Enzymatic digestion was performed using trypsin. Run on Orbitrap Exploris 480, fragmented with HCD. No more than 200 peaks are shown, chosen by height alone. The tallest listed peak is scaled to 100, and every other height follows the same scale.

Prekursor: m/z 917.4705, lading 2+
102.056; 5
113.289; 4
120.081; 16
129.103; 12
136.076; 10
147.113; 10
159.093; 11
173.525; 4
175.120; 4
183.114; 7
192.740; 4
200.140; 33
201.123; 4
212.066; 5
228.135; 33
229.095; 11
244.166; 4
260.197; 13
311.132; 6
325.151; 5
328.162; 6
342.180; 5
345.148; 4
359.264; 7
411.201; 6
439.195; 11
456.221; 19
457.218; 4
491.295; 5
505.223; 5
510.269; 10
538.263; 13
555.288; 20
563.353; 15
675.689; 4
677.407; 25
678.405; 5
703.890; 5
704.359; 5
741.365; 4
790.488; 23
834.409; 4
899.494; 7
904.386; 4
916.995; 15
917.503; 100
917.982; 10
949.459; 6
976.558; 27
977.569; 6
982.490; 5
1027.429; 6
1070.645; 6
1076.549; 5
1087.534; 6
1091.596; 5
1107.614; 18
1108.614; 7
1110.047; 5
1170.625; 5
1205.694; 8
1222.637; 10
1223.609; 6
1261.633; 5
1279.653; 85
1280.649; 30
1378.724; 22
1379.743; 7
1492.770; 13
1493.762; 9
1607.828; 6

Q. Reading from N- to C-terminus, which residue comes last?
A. Lysine (K)

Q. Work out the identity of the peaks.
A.
147.113  y1+ +K
260.197  y2+ +L
359.264  y3+ +V
563.353  y5+ +GF
677.407  y6+ +N
790.488  y7+ +L
976.558  y8+ +W
1107.614  y9+ +M
1222.637  y10+ +D
1279.653  y11+ +G
1378.724  y12+ +V
1492.770  y13+ +N
228.135  b2+ +NL
342.180  b3+ +N
456.221  b4+ +N
555.288  b5+ +V
129.103  y1-H2O+
1261.633  y11-H2O+
325.151  b3-NH3+
439.195  b4-NH3+
538.263  b5-NH3+
1027.429  b9-NH3+
200.140  a2+
229.095  internal-NN
328.162  internal-NNV
120.081  immonium F
159.093  immonium W
678.405  y6+ 13C
977.569  y8+ 13C
1108.614  y9+ 13C
1280.649  y11+ 13C
1493.762  y13+ 13C

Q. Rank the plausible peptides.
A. NLNNVGDMWLNGFVLK, high